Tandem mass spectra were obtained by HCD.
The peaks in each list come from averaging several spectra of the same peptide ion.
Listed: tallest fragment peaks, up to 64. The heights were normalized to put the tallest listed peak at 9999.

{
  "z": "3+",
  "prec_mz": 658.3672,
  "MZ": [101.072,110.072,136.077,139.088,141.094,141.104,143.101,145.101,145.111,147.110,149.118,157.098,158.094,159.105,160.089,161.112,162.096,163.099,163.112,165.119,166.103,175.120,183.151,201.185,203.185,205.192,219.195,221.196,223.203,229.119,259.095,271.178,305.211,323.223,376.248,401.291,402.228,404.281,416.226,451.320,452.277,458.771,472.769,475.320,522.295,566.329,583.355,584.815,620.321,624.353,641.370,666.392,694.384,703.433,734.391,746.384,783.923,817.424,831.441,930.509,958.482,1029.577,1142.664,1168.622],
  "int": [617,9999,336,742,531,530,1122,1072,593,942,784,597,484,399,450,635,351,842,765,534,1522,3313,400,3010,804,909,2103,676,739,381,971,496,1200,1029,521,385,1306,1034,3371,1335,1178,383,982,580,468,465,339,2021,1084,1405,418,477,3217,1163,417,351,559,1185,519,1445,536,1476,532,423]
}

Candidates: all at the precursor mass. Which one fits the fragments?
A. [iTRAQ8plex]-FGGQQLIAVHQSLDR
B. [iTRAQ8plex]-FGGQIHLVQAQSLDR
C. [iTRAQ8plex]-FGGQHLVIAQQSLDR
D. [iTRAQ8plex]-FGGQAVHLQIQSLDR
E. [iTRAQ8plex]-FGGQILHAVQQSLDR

Choose C, [iTRAQ8plex]-FGGQHLVIAQQSLDR. The b and y ions that match come to 4 for A, 7 for B, 13 for C, 4 for D and 5 for E.

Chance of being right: 99%
Labelled peaks: 110.072 immonium H, 416.226 b5 2+, 175.120 y1, 694.384 b4, 1029.577 y9, 930.509 y8, 305.211 cleaved tag, 817.424 y7, 452.277 b1, 472.769 b6 2+, 101.072 immonium Q, 1142.664 y10, 831.441 b5, 158.094 y1-NH3, 666.392 a4, 522.295 b7 2+, 566.329 b3, 229.119 LD internal, 746.384 y6